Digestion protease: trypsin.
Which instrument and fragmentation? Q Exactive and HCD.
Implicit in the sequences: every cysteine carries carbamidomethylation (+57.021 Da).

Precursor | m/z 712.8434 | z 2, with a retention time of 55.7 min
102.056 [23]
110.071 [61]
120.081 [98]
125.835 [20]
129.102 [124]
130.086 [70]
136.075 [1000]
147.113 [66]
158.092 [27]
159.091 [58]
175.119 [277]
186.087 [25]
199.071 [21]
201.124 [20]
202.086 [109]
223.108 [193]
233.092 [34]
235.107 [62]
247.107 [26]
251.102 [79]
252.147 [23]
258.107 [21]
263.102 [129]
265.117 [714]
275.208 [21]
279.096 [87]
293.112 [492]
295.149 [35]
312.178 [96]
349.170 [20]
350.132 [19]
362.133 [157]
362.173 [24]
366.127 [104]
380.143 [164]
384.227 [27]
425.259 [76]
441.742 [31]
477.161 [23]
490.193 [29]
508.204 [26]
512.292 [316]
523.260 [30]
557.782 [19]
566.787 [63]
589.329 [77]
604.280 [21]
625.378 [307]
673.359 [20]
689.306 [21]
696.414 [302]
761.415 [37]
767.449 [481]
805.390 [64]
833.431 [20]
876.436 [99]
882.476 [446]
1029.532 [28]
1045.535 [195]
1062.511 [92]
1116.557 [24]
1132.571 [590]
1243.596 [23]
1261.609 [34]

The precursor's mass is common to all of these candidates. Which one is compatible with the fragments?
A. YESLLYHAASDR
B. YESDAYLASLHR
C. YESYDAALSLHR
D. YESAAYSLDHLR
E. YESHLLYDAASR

C, namely YESYDAALSLHR.

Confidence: near certain
Fragment ions:
immonium E: 102.06
immonium H: 110.07
immonium Y: 136.08
y1-NH3: 158.09
y1: 175.12
int. LS: 201.12
int. SY-CO: 223.11
int. SY-H2O: 233.09
int. SY: 251.10
int. DAA: 258.11
a2: 265.12
int. YD: 279.10
b2: 293.11
y2-NH3: 295.15
y2: 312.18
int. YDA: 350.13
b3-H2O: 362.13
int. SYD: 366.13
b3: 380.14
y7 2+: 384.23
y3: 425.26
y8 2+: 441.74
y4: 512.29
y10-H2O 2+: 557.78
y10 2+: 566.79
y5: 625.38
y6: 696.41
y7: 767.45
y8: 882.48
y9: 1045.54
y10: 1132.57
y11-H2O: 1243.60
y11: 1261.61